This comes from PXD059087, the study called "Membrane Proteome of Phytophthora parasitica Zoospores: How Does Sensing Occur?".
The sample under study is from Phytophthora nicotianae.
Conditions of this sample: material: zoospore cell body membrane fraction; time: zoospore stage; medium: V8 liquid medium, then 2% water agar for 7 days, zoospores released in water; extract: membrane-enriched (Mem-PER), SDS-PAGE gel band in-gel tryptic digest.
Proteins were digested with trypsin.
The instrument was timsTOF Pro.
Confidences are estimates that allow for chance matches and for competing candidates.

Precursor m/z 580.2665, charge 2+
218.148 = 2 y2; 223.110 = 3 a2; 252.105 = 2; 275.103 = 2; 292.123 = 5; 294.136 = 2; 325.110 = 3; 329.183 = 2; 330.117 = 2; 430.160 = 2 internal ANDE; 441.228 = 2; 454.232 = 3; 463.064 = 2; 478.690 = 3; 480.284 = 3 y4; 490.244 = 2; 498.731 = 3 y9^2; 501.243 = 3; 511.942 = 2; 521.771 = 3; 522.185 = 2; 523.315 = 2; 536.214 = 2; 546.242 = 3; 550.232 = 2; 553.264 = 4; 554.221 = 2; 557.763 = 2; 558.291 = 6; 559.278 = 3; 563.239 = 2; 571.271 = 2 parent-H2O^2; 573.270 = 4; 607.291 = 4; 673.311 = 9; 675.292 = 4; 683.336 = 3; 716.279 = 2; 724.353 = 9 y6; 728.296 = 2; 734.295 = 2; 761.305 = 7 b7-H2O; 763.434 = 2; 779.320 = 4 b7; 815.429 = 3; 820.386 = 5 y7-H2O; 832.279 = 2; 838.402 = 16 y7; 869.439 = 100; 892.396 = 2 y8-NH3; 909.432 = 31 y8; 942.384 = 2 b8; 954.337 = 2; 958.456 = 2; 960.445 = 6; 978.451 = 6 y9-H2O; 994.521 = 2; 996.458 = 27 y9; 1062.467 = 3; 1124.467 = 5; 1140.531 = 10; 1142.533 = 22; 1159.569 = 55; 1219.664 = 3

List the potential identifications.
* YSANDEVYAK - 99%

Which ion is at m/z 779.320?
The peak at m/z 779.320 comes from b7, that is, the first 7 residues (YSANDEV), charge 1+.